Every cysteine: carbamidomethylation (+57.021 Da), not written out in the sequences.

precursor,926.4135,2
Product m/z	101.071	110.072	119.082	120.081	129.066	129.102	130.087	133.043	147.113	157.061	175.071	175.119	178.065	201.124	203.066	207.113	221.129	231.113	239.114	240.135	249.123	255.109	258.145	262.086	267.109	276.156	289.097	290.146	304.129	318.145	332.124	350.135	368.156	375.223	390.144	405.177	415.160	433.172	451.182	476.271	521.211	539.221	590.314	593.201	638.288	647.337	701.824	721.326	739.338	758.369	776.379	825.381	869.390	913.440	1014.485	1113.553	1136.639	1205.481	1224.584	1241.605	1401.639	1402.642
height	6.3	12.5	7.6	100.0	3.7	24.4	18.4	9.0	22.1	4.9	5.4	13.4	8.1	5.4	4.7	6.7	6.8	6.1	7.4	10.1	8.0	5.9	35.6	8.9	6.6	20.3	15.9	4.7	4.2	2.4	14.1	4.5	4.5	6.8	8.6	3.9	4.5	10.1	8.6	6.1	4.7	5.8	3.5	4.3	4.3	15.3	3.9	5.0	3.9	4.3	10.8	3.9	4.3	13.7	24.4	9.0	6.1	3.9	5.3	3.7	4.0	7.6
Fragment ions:
y1+ +K 147.113
y2+ +E 276.156
y3+ +V 375.223
y4+ +T 476.271
y5+ +N 590.314
y6+ +G 647.337
y7+ +E 776.379
y8+ +H 913.440
y9+ +T 1014.485
y10+ +V 1113.553
y11+ +Q 1241.605
y12+ +C 1401.639
y14++ +FT 825.381
b2+ +N[Deamidated]S 203.066
b3+ +F 350.135
b4+ +T 451.182
b10+ 1205.481
y1-H2O+ 129.102
y1-NH3+ 130.087
y2-H2O+ 258.145
y7-H2O+ 758.369
y11-NH3+ 1224.584
b3-H2O+ 332.124
b4-H2O+ 433.172
b5-H2O+ 593.201
a2+ 175.071
int(VT) 201.124
int(FT-CO) 221.129
int(FT-H2O) 231.113
int(TH) 239.114
int(FT) 249.123
int(TC) 262.086
int(HE) 267.109
int(CQ) 289.097
int(THE) 368.156
int(TCQ) 390.144
imm(Q) 101.071
imm(H) 110.072
imm(F) 120.081
imm(C(cam)) 133.043
Likeliest peptide: N[Deamidated]SFTCQVTHEGNTVEK [highly likely]
PTMs: deamidation on N1 | Error: +1.1 ppm | Matched intensity: 80% | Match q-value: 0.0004 | Measured neutral mass: 1850.812 Da

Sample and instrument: This one is from Rattus norvegicus. Experimental condition: method: nanoLC-MS/MS, data-dependent acquisition, label-free. Protease for the digest: trypsin.